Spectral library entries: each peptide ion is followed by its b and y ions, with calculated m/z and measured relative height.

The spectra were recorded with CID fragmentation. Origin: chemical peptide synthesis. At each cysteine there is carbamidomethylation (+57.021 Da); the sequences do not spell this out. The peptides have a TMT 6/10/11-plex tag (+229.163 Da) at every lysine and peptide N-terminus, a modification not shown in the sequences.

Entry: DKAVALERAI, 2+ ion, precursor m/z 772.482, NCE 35
345.197 12 b1+
359.240 15 y3+
472.302 15 b5++
488.283 4 y4+
528.845 15 b6++
593.366 25 b7++
600.387 100 y9++
601.367 79 y5+
671.416 44 b8++
672.404 37 y6+
702.455 9 b2+
706.935 34 b9++
773.492 4 b3+
842.509 11 y8+
872.561 14 b4+
943.598 13 b5+
1056.682 10 b6+
1185.724 22 b7+
1199.767 17 y9+

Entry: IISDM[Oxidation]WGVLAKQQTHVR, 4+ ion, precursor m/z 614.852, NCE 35
274.187 1 y2+
343.254 4 b1+
375.895 8 y7+++
384.709 1 y6++
399.574 1 y8+++
411.246 2 y3+
437.268 7 y9+++
456.338 7 b2+
470.291 4 y10+++
489.298 13 y11+++
512.294 7 y4+
543.370 5 b3+
551.325 14 y12+++
563.338 15 y7++
598.857 100 y8++
600.336 14 y13+++
638.679 6 y14+++
640.353 3 y5+
655.399 48 y9++
658.397 8 b4+
667.689 2 y15+++
704.933 18 y10++
705.384 12 y16+++
728.406 7 b15+++
733.444 27 y11++
761.429 8 b16+++
768.411 11 y6+
805.433 18 b5+
826.483 15 y12++
844.994 20 b11++
973.053 1 b13++
991.512 2 b6+
1048.533 4 b7+
1147.602 2 b8+

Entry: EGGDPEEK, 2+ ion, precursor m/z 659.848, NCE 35
359.213 4 b1+
376.276 9 y1+
416.234 1 b2+
473.256 2 b3+
505.318 7 y2+
588.283 100 b4+
634.361 2 y3+
685.335 2 b5+
731.414 95 y4+
814.378 5 b6+
943.421 6 b7+
960.484 9 y7+

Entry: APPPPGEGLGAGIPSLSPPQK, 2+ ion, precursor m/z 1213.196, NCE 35
376.276 1 y1+
601.387 2 y3+
698.440 19 y4+
785.472 5 y5+
875.482 2 b7+
966.044 30 y18++
1014.570 10 y19++
1045.588 2 b9+
1063.096 100 y20++
1082.641 20 y8+
1173.646 2 b11+
1195.725 1 y9+
1230.668 1 b12+
1252.746 2 y10+
1343.752 10 b13+
1380.805 2 y12+
1550.910 2 y14+
1640.921 2 b16+
1727.953 5 b17+
1931.080 2 y18+

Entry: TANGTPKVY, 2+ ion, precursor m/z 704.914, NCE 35
331.218 12 b1+
402.255 10 b2+
418.758 3 y5++
504.290 3 y7++
516.298 14 b3+
539.808 2 y8++
564.843 63 b7++
573.319 11 b4+
614.377 100 b8++
638.407 3 y3+
674.367 47 b5+
735.460 54 y4+
836.508 6 y5+
893.529 16 y6+
1007.572 15 y7+
1078.609 16 y8+

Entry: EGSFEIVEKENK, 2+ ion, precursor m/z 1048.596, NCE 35
359.213 13 b1+
376.276 16 y1+
416.234 7 b2+
490.319 28 y2+
503.266 17 b3+
602.869 6 y6++
619.361 21 y3+
650.335 22 b4+
659.411 14 y7++
723.932 7 y8++
739.419 12 b9++
779.377 98 b5+
797.466 11 y9++
803.940 24 b10++
840.982 7 y10++
860.962 33 b11++
869.493 100 y11++
892.461 65 b6+
976.619 84 y4+
991.530 56 b7+
1105.662 56 y5+
1120.572 57 b8+
1204.730 73 y6+
1317.814 49 y7+
1446.857 20 y8+
1477.830 22 b9+
1593.925 10 y9+
1606.873 30 b10+
1680.957 6 y10+
1720.916 16 b11+
1737.979 23 y11+

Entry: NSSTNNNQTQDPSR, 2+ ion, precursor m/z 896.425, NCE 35
344.213 5 b1+
359.204 72 y3+
431.245 4 b2+
474.231 2 y4+
518.277 3 b3+
587.266 2 y10++
602.289 2 y5+
619.325 8 b4+
703.337 7 y6+
724.822 1 y13++
733.368 8 b5+
831.396 3 y7+
847.411 9 b6+
945.438 5 y8+
961.454 7 b7+
1059.481 2 y9+
1089.512 10 b8+
1173.524 3 y10+
1190.560 7 b9+
1274.572 2 y11+
1318.619 5 b10+
1361.604 1 y12+
1433.645 100 b11+
1448.636 1 y13+
1617.730 2 b13+

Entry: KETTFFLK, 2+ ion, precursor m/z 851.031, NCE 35
376.276 87 y1+
459.787 16 b4++
489.360 50 y2+
533.321 17 b5++
587.428 73 b1+
606.855 46 b6++
636.428 61 y3+
663.397 24 b7++
716.471 76 b2+
783.497 46 y4+
817.518 23 b3+
884.544 33 y5+
918.566 26 b4+
985.592 83 y6+
1065.635 56 b5+
1114.635 80 y7+
1212.703 94 b6+
1325.787 100 b7+

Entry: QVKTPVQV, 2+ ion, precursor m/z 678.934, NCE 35
246.145 1 y2+
358.229 11 b1+
442.266 4 y4+
457.297 7 b2+
458.305 19 b4++
506.831 3 b5++
543.314 7 y5+
556.366 69 b6++
620.395 100 b7++
814.555 6 b3+
900.572 11 y6+
915.603 11 b4+
999.640 9 y7+
1111.724 7 b6+

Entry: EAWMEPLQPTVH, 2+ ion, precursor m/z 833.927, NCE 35
255.145 2 y2+
356.193 3 y3+
359.213 5 b1+
396.224 1 y7++
430.250 4 b2+
453.246 38 y4+
526.266 3 y9++
581.304 3 y5+
616.329 11 b3+
619.305 2 y10++
654.824 10 y11++
694.388 3 y6+
747.370 21 b4+
791.441 40 y7+
876.412 78 b5+
920.484 4 y8+
973.465 5 b6+
1051.524 8 y9+
1086.549 24 b7+
1214.608 100 b8+
1237.603 3 y10+
1308.641 5 y11+
1311.661 1 b9+
1412.708 8 b10+
1511.777 28 b11+

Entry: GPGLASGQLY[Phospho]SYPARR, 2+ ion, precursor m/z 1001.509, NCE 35
287.192 5 b1+
331.220 4 y2+
384.244 4 b2+
402.257 4 y3+
441.266 16 b3+
499.310 26 y4+
553.263 1 y8++
554.350 53 b4+
625.387 62 b5+
645.803 4 y10++
662.373 22 y5+
689.319 5 y11++
712.419 35 b6+
724.838 5 y12++
749.405 15 y6+
769.441 17 b7+
781.380 3 y13++
809.891 61 y14++
858.417 100 y15++
897.499 44 b8+
914.453 76 b15++
992.435 50 y7+
1010.583 21 b9+
1105.519 22 y8+
1233.578 8 y9+
1253.613 22 b10+
1290.599 28 y10+
1340.645 9 b11+
1377.631 54 y11+
1448.668 42 y12+
1503.708 30 b12+
1561.752 6 y13+
1600.761 4 b13+
1618.774 10 y14+
1671.798 6 b14+
1715.827 12 y15+
1827.899 44 b15+

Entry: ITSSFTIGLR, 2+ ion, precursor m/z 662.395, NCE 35
288.203 1 y2+
343.254 32 b1+
345.224 5 y3+
444.302 11 b2+
458.309 7 y4+
531.334 8 b3+
559.356 7 y5+
618.366 15 b4+
706.425 8 y6+
765.434 19 b5+
793.457 13 y7+
866.482 40 b6+
880.489 29 y8+
979.566 16 b7+
981.536 100 y9+
1036.588 37 b8+
1149.672 17 b9+